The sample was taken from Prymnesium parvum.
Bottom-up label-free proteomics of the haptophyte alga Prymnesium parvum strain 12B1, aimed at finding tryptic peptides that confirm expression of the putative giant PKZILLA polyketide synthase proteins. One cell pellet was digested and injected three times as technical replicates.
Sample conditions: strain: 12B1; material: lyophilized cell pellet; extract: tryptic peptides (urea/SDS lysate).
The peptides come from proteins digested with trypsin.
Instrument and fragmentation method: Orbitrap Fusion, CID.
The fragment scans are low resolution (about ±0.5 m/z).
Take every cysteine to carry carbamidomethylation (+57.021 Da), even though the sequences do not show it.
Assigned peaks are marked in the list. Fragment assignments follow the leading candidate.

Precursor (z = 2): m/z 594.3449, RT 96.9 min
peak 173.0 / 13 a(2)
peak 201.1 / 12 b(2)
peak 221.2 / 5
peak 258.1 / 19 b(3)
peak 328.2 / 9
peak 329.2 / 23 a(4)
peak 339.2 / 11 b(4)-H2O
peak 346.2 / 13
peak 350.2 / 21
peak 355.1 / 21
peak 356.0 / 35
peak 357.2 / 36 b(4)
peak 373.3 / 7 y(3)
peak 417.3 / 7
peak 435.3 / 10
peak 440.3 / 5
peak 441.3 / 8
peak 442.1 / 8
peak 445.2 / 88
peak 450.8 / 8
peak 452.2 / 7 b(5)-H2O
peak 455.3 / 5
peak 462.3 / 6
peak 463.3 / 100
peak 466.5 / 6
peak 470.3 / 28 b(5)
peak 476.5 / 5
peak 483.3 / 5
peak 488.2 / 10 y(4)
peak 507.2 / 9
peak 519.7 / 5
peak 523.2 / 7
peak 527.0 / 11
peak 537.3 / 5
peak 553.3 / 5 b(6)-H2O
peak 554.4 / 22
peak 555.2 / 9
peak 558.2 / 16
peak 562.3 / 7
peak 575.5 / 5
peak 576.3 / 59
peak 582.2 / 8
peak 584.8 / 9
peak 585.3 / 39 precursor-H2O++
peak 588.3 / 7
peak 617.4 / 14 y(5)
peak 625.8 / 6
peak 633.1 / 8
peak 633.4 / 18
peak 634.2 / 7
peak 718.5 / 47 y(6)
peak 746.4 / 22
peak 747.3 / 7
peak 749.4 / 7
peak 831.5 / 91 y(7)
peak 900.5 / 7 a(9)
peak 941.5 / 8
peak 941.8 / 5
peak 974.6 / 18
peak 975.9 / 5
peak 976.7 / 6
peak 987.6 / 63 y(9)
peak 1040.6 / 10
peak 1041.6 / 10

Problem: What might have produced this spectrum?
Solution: SLGVLTEDILK [high, 99%]

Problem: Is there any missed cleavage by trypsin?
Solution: Missed sites: 0.

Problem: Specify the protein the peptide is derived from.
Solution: SAP domain-containing protein (AB1Y20_000160, A0AB34K7N9), residues 773 to 783.